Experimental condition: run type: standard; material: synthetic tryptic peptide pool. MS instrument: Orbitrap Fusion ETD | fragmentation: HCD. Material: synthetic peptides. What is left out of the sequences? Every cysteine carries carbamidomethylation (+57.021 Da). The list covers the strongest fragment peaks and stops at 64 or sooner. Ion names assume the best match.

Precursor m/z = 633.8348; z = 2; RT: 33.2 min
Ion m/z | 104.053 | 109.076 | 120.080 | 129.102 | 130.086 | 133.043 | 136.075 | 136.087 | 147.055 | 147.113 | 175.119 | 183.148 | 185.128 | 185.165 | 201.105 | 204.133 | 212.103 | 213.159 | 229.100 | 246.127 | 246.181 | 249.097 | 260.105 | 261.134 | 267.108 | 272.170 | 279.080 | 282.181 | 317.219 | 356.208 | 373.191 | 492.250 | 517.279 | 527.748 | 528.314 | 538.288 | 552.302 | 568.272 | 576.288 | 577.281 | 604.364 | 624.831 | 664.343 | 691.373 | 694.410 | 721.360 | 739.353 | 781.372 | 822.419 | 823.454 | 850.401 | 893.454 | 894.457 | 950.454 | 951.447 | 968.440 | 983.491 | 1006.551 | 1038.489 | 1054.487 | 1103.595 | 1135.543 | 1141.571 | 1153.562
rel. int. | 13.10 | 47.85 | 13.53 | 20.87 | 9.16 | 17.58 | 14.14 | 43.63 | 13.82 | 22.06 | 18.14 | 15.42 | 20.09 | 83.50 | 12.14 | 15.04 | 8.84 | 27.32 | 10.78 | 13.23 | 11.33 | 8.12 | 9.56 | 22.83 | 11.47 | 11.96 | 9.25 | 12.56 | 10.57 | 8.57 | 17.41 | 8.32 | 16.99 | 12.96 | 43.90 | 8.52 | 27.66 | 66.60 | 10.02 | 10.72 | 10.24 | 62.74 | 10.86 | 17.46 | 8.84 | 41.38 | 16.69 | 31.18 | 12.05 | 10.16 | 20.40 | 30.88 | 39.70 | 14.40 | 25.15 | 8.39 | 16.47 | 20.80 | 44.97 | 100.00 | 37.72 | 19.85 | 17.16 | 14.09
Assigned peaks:
- y1 +K, 147.113
- y2 +G, 204.133
- y3 +L, 317.219
- y5 +PN, 528.314
- y6 +Y, 691.373
- y7 +M, 822.419
- y8 +A, 893.454
- y9 +L, 1006.551
- y10 +P, 1103.595
- y10^2+, 552.302
- b2 +(+26)-HP, 261.134
- b5 +LAM, 576.288
- b6 +Y, 739.353
- b8 +PN, 950.454
- y1-18, 129.102
- y1-17, 130.086
- b3-18, 356.208
- b6-18, 721.360
- a1, 136.087
- precursor-18^2+, 624.831
- PLA internal, 282.181
- imm M, 104.053
- imm Y, 136.075
Proposed peptide: (+26)-HPLAMYPNLGK
Est. probability: 0.80
Measured neutral mass: 1265.655 Da